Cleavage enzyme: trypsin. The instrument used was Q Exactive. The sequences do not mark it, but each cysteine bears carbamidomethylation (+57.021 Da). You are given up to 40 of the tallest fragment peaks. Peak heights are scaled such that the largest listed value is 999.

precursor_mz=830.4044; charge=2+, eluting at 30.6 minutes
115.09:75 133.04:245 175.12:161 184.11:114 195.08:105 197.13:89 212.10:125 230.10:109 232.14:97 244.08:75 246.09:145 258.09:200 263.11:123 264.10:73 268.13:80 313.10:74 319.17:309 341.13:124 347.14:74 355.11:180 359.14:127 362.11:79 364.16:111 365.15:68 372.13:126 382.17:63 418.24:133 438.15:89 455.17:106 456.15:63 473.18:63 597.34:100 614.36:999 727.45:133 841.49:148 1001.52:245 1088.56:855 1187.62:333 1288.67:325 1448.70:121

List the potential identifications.
1) NPCTVSCNIPVVSGR (confidence 99%)

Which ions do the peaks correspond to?
614.36 = y6, 1088.56 = y10, 1187.62 = y11, 1288.67 = y12, 319.17 = y3, 1001.52 = y9, 133.04 = imm(C(cam)), 258.09 = int PC, 355.11 = b3-NH3, 175.12 = y1, 841.49 = y8, 418.24 = y4, 727.45 = y7, 359.14 = int PCT, 372.13 = b3, 212.10 = b2, 341.13 = int PCT-H2O, 1448.70 = y13, 184.11 = a2, 230.10 = int PC-CO, 455.17 = b4-H2O, 195.08 = b2-NH3, 597.34 = y6-NH3, 232.14 = y2, 197.13 = int PV, 362.11 = int SCN, 456.15 = b4-NH3, 473.18 = b4

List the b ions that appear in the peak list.
b2, b3 and b4.

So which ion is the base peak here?
Assignment for m/z 614.36: y6, i.e. the last 6 residues (PVVSGR), charge 1+.

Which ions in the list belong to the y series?
y1, y2, y3, y4, y6, y7, y8, y9, y10, y11, y12 and y13.

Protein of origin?
Fibrinogen beta chain (FGB, F6PH38), residues 229 to 243.